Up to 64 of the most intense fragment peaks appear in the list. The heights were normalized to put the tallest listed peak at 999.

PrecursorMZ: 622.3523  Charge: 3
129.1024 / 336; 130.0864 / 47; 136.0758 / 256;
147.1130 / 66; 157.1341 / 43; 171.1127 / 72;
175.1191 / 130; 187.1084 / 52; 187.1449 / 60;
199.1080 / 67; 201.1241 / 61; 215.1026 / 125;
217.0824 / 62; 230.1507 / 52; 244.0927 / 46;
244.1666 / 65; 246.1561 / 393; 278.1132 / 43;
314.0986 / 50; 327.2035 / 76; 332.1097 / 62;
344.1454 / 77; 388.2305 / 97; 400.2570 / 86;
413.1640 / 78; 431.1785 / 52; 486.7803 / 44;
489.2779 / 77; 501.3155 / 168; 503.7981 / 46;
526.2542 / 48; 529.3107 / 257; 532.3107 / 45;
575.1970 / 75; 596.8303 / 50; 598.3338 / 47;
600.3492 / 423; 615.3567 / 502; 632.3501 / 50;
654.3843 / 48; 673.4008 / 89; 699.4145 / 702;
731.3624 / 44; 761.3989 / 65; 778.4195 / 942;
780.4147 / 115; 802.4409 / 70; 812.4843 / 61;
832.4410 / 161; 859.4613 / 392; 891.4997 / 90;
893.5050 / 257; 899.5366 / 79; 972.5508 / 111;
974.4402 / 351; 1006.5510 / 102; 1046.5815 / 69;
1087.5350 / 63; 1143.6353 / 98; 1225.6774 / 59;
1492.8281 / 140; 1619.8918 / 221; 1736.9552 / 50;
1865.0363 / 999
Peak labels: 175.1191 (y1 +R) | 246.1561 (y2 +A) | 489.2779 (y4 +KD) | 673.4008 (y6 +AL) | 802.4409 (y7 +E) | 859.4613 (y8 +G) | 972.5508 (y9 +L) | 486.7803 (y9++) | 1492.8281 (y14) | 1736.9552 (y16 +LM) | 780.4147 (b7) | 893.5050 (b8 +L) | 503.7981 (b9++ +L) | 532.3107 (b10++ +G) | 596.8303 (b11++ +E) | 632.3501 (b12++ +A) | 1619.8918 (b15 +LKD) | 1046.5815 (b10-NH3) | 1865.0363 (precursor)
Assignment: KLMHQAALLGEALKDAR - 0.99
Theoretical neutral mass: 1864.0353 Da
Precursor error: -0.1 ppm
Cleavages seen: 11 of 16
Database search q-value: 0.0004
Protein's organism: Nematostella vectensis
Observed mass: 1864.035 Da
Order not fixed by the main ion series: L2-M3, H4-A7, K14-D15

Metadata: Sample organism: Nematostella vectensis. Digestion protease: trypsin. The peptides were measured on Q Exactive. Fragments with a clear isotope pattern were recalculated as singly charged ions.